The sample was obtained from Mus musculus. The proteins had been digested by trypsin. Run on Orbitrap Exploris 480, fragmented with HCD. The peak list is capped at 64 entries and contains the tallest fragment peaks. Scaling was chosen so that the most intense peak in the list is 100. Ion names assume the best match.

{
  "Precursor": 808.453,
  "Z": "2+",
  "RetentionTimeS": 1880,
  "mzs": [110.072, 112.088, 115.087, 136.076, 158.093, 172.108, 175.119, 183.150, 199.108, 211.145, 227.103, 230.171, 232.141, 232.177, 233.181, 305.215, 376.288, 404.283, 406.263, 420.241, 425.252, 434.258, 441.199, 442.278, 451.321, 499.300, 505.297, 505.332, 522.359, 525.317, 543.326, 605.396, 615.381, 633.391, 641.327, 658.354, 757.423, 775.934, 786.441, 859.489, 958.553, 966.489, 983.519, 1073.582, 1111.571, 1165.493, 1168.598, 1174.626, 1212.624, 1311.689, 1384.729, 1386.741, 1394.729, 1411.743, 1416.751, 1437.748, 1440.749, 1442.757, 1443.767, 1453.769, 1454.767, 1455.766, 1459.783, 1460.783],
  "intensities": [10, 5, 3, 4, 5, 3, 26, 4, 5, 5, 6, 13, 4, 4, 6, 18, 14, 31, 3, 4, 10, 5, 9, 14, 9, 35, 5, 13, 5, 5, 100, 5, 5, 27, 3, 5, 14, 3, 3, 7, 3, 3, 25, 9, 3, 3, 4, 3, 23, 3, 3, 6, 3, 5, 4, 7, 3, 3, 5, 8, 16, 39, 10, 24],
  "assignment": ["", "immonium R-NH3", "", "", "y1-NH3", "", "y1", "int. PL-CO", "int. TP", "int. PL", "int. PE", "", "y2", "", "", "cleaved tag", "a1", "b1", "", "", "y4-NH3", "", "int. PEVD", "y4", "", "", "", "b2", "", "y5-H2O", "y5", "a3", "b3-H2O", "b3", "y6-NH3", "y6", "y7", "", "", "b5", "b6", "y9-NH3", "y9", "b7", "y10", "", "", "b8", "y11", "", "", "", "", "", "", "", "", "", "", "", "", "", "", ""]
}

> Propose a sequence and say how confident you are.
[+304.2071]-VTQPEVDTPLGR
Est. probability: 99%